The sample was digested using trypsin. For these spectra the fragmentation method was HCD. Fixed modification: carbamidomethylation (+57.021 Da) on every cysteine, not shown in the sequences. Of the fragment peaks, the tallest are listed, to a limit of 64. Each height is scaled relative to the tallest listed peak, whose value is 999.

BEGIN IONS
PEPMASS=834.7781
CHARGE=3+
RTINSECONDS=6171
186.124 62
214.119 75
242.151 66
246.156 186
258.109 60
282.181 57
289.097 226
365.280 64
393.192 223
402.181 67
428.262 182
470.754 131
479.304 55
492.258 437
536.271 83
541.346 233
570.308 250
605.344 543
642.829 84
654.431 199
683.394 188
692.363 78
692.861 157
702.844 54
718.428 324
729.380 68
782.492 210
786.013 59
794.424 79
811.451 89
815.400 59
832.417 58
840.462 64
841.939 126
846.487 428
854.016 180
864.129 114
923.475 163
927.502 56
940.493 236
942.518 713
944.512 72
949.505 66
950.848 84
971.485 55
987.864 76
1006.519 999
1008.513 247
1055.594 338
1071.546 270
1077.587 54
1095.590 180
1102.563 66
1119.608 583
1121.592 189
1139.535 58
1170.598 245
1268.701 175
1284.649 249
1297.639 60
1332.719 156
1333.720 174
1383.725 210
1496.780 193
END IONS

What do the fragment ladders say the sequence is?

The precursor has m/z 834.7781 and charge 3+, which gives a neutral mass of 2501.312 Da.

The y ions, taken from the C-terminus, build up from water plus a proton (19.018):
y2 246.156: +227.138 = possibly A + R, or L/I + N, or Q + V
y3 393.192: +147.036 = M(+15.99)
y4 492.258: +99.066 = V
y5 605.344: +113.086 = L/I
y6 718.428: +113.084 = L/I
y7 846.487: +128.059 = Q
y8 1006.519: +160.032 = C(+57.02)
y9 1119.608: +113.089 = L/I
y11 1332.719: +213.111 = possibly G + R, or N + V
Intact peptide (MH+) less the final y ion: 1169.60 = a gap, not read here

Stepping through the b ions from the N-terminus, beginning from a proton (1.007):
b? 570.308: +569.301 = a gap, not read here
b? 683.394: +113.086 = L/I
b? 811.451: +128.057 = Q
b? 940.493: +129.042 = E
b? 1071.546: +131.053 = M
b? 1170.598: +99.052 = V
b? 1284.649: +114.051 = N
b? 1383.725: +99.076 = V

Combined: [569.301]LQEMVNVLCQLLVM[Oxidation][227.138]. These steps give only the mass of each gap. L is written for L/I.

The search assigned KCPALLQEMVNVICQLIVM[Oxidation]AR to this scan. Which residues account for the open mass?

KC[Carbamidomethyl]PAL weighs 569.300, for the gap of 569.301.
AR weighs 227.138, for the gap of 227.138.
Total: 2501.299 Da calculated, 2501.312 Da from the precursor.

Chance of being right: 0.99
Assignments: int(VN-CO) = 186.124, int(VN) = 214.119, int(LQ) = 242.151, y2 = 246.156, int(QE) = 258.109, int(PAL) = 282.181, int(CQ) = 289.097, y3 = 393.192, int(ICQ) = 402.181, y4-CH4SO = 428.262, b8^2 = 470.754, y4 = 492.258, b9^2 = 536.271, y5-CH4SO = 541.346, b5 = 570.308, y5 = 605.344, b11^2 = 642.829, y6-CH4SO = 654.431, b6 = 683.394, b12^2 = 692.363, y6 = 718.428, y7-CH4SO = 782.492, b7-NH3 = 794.424, b7 = 811.451, y7 = 846.487, b8-NH3 = 923.475, b8 = 940.493, y8-CH4SO = 942.518, b16^2 = 949.505, y8 = 1006.519, b9 = 1071.546, y9-NH3 = 1102.563, y9 = 1119.608, b10 = 1170.598, b11 = 1284.649, y11 = 1332.719, y11 13C = 1333.720, b12 = 1383.725, b13 = 1496.780